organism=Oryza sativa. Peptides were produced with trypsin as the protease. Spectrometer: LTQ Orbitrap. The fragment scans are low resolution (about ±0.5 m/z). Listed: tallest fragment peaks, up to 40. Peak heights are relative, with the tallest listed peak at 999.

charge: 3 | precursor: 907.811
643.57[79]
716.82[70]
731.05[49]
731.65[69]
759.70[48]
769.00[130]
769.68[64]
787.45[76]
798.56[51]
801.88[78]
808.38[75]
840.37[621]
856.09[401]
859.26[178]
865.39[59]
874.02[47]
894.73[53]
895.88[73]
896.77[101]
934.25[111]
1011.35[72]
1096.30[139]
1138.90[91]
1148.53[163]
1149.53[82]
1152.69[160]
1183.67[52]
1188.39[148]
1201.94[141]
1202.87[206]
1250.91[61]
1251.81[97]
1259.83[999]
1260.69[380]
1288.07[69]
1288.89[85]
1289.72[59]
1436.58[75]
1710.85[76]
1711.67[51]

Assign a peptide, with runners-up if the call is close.
RAEFLSPSLFHFYDRPLNIVDGK
Confidence: very high, 99%
Not ruled out: none found

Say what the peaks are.
643.57 [b11 2+], 716.82 [b12 2+], 769.00 [b19 3+], 787.45 [y13 2+], 798.56 [b13 2+], 801.88 [b20 3+], 840.37 [b21 3+], 856.09 [b14 2+ or y22 3+], 859.26 [b22 3+], 934.25 [b15 2+], 1096.30 [b18 2+], 1148.53 [b10], 1149.53 [b10 13C], 1152.69 [b19 2+], 1201.94 [b20 2+], 1259.83 [b21 2+], 1288.07 [b22 2+], 1436.58 [y12], 1710.85 [b14], 1711.67 [b14 13C]

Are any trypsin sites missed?
Missed after R1; count 1.